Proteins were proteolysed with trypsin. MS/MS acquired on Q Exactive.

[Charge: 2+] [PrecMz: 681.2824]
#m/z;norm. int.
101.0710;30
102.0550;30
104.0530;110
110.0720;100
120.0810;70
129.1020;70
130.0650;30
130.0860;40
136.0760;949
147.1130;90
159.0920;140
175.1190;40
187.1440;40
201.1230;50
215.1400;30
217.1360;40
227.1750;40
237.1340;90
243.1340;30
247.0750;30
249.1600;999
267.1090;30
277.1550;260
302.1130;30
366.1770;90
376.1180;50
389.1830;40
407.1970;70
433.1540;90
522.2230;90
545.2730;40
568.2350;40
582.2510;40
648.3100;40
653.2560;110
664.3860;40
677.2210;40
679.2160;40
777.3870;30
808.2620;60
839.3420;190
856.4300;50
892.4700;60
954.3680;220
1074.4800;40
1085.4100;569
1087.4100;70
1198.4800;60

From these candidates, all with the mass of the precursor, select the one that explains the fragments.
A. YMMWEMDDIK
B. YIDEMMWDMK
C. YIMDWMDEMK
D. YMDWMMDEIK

C, i.e. YIMDWMDEMK. Matching the b and y ions to the spectrum gives 2 for A, 4 for B, 7 for C and 2 for D.

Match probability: 99%
Ion assignments: 102.06 is imm E; 104.05 is imm M; 129.10 is y1-18; 130.09 is y1-17; 136.08 is imm Y; 147.11 is y1; 159.09 is imm W; 247.08 is int MD; 249.16 is a2; 277.16 is b2; 302.11 is int DW; 376.12 is int MDE; 389.18 is y3-18; 407.20 is y3; 433.15 is int MDW; 522.22 is y4; 839.34 is y6; 954.37 is y7; 1085.41 is y8